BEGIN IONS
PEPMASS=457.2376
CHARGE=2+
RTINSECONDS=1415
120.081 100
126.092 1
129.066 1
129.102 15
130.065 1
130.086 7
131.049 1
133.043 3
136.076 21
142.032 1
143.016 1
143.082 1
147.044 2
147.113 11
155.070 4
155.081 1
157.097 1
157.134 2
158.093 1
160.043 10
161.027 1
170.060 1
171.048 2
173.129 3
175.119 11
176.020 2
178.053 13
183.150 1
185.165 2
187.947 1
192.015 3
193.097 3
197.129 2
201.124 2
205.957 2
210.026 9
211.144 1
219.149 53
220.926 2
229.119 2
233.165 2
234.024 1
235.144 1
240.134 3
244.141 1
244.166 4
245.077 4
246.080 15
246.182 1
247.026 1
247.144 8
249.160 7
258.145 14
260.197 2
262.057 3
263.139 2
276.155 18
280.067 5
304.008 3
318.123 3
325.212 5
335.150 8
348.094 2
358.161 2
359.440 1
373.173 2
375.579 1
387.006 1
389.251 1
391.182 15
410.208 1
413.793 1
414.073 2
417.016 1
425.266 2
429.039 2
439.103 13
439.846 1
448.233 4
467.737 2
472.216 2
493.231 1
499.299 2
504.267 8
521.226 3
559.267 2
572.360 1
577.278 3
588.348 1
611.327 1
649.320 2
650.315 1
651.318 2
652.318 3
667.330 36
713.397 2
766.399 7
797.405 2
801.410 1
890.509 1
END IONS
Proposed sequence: FVYLDEK [confident, 99%]
Modified residues: none
Chemical formula: C44H64N8O13
Calculated mass: 912.4593 Da
Mass error: +1.5 ppm
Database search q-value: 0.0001
From protein: T-cell leukemia/lymphoma protein 1A (TCL1A, P56279)
Position in protein: 24-30
Protein's organism: Homo sapiens
Observed mass: 912.461 Da
Order taken from the database: none
Annotated peaks:
120.081  imm(F)
129.102  y(1)-H2O
130.086  y(1)-NH3
136.076  imm(Y)
147.113  y(1)
201.124  LD-CO internal
219.149  a(2)
229.119  LD internal
235.144  VY-CO internal
245.077  DE internal
247.144  b(2)
258.145  y(2)-H2O
263.139  VY internal
276.155  y(2)
358.161  LDE internal
373.173  y(3)-H2O
391.182  y(3)
410.208  b(3)
448.233  p-H2O(2+)
504.267  y(4)
521.226  YLDE internal
649.320  y(5)-H2O
667.330  y(5)
766.399  y(6)

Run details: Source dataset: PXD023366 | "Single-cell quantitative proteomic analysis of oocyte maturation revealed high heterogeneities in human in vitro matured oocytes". The origin of the sample is Homo sapiens. Proteolytic enzyme: trypsin. For these measurements the instrument was Q Exactive HF and fragmentation was done by HCD.